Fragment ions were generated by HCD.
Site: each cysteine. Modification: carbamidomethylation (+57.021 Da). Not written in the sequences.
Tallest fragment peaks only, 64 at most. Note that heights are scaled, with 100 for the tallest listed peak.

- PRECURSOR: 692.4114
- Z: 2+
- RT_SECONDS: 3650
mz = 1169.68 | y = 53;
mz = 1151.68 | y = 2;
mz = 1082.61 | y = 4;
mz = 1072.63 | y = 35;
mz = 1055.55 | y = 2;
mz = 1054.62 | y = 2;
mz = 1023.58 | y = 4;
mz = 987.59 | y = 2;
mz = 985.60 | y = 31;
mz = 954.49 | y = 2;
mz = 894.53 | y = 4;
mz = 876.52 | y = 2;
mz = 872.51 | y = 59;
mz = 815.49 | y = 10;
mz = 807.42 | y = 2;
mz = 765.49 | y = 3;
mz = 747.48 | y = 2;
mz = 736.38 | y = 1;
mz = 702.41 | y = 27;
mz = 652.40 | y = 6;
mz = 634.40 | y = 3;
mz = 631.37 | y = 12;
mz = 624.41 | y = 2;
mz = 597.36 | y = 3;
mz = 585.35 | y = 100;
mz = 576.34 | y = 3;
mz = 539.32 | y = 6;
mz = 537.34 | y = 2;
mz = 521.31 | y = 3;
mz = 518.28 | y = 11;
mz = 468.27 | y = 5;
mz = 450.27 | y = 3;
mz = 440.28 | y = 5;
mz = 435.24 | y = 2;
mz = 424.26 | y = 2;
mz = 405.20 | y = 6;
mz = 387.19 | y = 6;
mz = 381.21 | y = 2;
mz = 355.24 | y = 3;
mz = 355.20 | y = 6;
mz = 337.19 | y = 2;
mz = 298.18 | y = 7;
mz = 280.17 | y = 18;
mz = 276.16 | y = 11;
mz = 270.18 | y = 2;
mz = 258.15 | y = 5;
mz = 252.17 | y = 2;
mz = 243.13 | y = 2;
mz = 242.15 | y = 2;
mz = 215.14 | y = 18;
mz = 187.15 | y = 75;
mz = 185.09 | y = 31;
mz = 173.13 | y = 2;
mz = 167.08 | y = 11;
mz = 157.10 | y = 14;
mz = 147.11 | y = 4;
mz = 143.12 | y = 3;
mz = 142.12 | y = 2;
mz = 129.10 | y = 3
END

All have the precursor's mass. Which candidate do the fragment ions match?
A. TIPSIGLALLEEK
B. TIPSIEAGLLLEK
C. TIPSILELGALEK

Answer: A
The b and y ions that match come to 13 for A, 8 for B and 8 for C.

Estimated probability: 0.99
Explained peaks: 129.10: y1-H2O; 147.11: y1; 157.10: int. PS-CO; 167.08: int. PS-H2O; 185.09: int. PS; 187.15: a2; 215.14: b2; 242.15: int. GLA; 243.13: int. LE; 258.15: y2-H2O; 276.16: y2; 280.17: int. IPS-H2O; 298.18: int. IPS; 355.20: int. PSIG; 355.24: int. IGLA; 381.21: b4-H2O; 387.19: y3-H2O; 405.20: y3; 518.28: y4; 539.32: int. PSIGLA; 576.34: y11-H2O^2; 585.35: y11^2; 631.37: y5; 702.41: y6; 815.49: y7; 872.51: y8; 985.60: y9; 1054.62: y10-H2O; 1072.63: y10; 1151.68: y11-H2O; 1169.68: y11